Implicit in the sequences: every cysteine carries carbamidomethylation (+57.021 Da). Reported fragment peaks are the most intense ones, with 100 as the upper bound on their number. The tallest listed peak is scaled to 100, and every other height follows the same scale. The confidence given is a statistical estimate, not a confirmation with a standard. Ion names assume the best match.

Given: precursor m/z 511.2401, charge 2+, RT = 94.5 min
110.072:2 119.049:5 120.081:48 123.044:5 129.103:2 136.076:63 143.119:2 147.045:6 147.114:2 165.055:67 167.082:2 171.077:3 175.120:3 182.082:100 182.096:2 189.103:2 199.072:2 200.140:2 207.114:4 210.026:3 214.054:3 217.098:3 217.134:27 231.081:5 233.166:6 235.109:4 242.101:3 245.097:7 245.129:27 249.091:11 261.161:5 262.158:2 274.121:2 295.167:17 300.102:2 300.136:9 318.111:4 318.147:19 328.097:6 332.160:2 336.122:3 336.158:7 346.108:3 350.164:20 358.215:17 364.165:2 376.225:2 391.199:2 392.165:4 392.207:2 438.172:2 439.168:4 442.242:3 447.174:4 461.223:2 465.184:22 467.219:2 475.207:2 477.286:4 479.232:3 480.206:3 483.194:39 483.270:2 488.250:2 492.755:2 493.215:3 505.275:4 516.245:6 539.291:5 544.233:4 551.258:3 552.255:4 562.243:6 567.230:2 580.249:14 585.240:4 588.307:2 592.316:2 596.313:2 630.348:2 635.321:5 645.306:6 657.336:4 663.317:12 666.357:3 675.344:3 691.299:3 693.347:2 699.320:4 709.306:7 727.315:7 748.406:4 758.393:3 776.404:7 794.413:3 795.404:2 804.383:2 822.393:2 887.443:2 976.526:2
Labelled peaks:
- 182.082: y1+ +Y
- 295.167: y2+ +I
- 539.291: y4+ +PF
- 235.109: b2+ +FS
- 336.158: b3+ +T
- 483.194: b4+ +M(ox)
- 580.249: b5+ +P
- 727.315: b6+ +F
- 217.098: b2-H2O+
- 318.147: b3-H2O+
- 465.184: b4-H2O+
- 516.245: b5-CH4SO+
- 562.243: b5-H2O+
- 663.317: b6-CH4SO+
- 709.306: b6-H2O+
- 776.404: b7-CH4SO+
- 822.393: b7-H2O+
- 207.114: a2+
- 552.255: a5+
- 699.320: a6+
- 217.134: int(PF-CO)
- 231.081: int(TM(ox)-H2O)
- 233.166: int(FI-CO)
- 245.097: int(M(ox)P)
- 245.129: int(PF)
- 249.091: int(TM(ox))
- 261.161: int(FI)
- 318.111: int(STM(ox)-H2O)
- 336.122: int(STM(ox))
- 358.215: int(PFI)
- 392.165: int(M(ox)PF)
- 493.215: int(TM(ox)PF)
- 120.081: immonium F
- 136.076: immonium Y
Putative IDs:
* FSTM(ox)PFIY, tentative
* FSTM(ox)PFLY, tentative
Leucine and isoleucine cannot be told apart here.
Measured neutral mass: 1020.466 Da

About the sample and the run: Origin (species): Homo sapiens. Recorded for this sample: material: decellularized lung tissue. Proteins were subjected to digestion with trypsin. MS/MS on Orbitrap Fusion Lumos, fragmentation by HCD.